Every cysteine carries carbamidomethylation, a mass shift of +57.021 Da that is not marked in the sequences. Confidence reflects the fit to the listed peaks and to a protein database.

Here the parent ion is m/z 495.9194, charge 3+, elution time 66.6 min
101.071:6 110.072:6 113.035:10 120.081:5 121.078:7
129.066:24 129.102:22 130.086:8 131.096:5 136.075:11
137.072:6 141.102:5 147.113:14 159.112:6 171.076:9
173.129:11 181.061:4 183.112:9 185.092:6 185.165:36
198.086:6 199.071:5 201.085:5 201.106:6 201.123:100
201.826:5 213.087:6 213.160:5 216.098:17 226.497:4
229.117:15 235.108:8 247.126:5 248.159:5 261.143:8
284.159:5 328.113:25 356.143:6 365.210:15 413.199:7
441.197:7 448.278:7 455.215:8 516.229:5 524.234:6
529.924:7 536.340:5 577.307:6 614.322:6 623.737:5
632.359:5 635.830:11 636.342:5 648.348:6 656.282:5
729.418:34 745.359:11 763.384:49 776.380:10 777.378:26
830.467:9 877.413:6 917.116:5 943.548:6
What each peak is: 147.113 -> y1 +K, 632.359 -> y5, 729.418 -> y6 +P, 365.210 -> y6++, 830.467 -> y7 +T, 943.548 -> y8 +L, 635.830 -> y11++ +PDD, 216.098 -> b2 +TN, 656.282 -> b6, 129.102 -> y1-H2O, 130.086 -> y1-NH3, 198.086 -> b2-H2O, 199.071 -> b2-NH3
Top hit: TNPDDLTPEEVKK
Assignment confidence: almost certain
Alternatives: none in contention
Precursor error: +0.3 ppm | Bonds covered: 6 of 12 | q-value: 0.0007 | Protein match: Formate--tetrahydrofolate ligase (LOC112292359, A9TG75) | Position in protein: 203-215 | Species: Physcomitrium patens

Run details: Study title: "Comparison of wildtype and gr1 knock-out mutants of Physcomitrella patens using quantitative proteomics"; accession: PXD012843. Sample: Physcomitrium patens. Recorded for this sample: material: protonema; treatment: high light; time: 1 h; mixed genotypes: wild type background (plastid roGFP2 sensor line) and gr1 knockout. Digestion: trypsin. Recorded with HCD fragmentation (instrument: Q Exactive).